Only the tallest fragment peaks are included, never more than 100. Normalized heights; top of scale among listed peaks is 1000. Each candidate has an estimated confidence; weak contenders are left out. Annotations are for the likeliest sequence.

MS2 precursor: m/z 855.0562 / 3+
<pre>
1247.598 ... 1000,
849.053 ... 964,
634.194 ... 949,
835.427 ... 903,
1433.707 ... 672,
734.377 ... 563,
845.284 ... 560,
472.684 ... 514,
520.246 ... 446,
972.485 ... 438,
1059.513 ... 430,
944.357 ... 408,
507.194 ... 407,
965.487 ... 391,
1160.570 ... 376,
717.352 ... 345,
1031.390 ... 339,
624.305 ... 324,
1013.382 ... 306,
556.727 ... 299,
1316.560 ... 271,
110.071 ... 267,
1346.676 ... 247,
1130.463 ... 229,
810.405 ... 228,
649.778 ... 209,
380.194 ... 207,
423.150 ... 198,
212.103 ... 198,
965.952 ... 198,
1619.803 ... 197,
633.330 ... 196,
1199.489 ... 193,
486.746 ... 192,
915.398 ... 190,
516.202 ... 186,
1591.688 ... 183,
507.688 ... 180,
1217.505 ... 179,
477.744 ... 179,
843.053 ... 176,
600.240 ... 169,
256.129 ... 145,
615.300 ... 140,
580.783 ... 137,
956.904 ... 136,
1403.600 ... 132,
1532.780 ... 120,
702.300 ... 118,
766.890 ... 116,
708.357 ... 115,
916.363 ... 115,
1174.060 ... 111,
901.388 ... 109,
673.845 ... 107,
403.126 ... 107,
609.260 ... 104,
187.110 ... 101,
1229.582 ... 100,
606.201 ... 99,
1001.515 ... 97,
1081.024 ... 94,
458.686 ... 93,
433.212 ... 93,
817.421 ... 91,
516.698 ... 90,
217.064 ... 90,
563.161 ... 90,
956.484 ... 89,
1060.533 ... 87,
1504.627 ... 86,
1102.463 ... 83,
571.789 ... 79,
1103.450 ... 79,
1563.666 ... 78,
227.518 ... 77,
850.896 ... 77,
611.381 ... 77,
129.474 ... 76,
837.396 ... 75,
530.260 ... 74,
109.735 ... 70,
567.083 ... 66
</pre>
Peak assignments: immonium H = 110.071 | internal VS = 187.110 | internal PN = 212.103 | b2 = 217.064 | b4 = 403.126 | y5 = 433.212 | y10-H2O 2+ = 477.744 | y10 2+ = 486.746 | y6 = 520.246 | y11 2+ = 530.260 | b5 = 563.161 | y12-H2O 2+ = 571.789 | y12 2+ = 580.783 | a6 = 606.201 | y13-H2O 2+ = 615.300 | y13 2+ = 624.305 | y7 = 633.330 | b6 = 634.194 | y14 2+ = 673.845 | y15-H2O 2+ = 708.357 | y15 2+ = 717.352 | y8 = 734.377 | y16 2+ = 766.890 | y17 2+ = 810.405 | y9-H2O = 817.421 | y9 = 835.427 | b8 = 845.284 | precursor-H2O 3+ = 849.053 | b18 2+ = 915.398 | a9 = 916.363 | b9 = 944.357 | y20-H2O 2+ = 956.484 | b19-H2O 2+ = 956.904 | y20 2+ = 965.487 | y10 = 972.485 | b10-H2O = 1013.382 | b10 = 1031.390 | y11 = 1059.513 | y22 2+ = 1081.024 | a11 = 1102.463 | b11 = 1130.463 | y12 = 1160.570 | y24 2+ = 1174.060 | b12-H2O = 1199.489 | b12 = 1217.505 | y13-H2O = 1229.582 | y13 = 1247.598 | b13 = 1316.560 | y14 = 1346.676 | b14 = 1403.600 | y15 = 1433.707 | b15 = 1504.627 | y16 = 1532.780 | b16 = 1591.688 | y17 = 1619.803
Best match: M[Oxidation]S[Dehydrated]GEC[Carbamidomethyl]APNVSVSVSTSHTTISGGGSR
Confidence: more likely than not, 70%
Next best: M[Oxidation]SGE[Dehydrated]C[Carbamidomethyl]APNVSVSVSTSHTTISGGGSR (less likely, 20%)
Localization is not certain.
From protein: Keratin, type II cytoskeletal 1 (KRT1, P04264)
Organism: Homo sapiens
Precursor neutral mass: 2562.147 Da

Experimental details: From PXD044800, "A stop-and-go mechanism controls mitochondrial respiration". The analysed material came from Saccharomyces cerevisiae. Experimental condition: material: mitochondria. Enzyme: trypsin. Spectra from Orbitrap Exploris 480.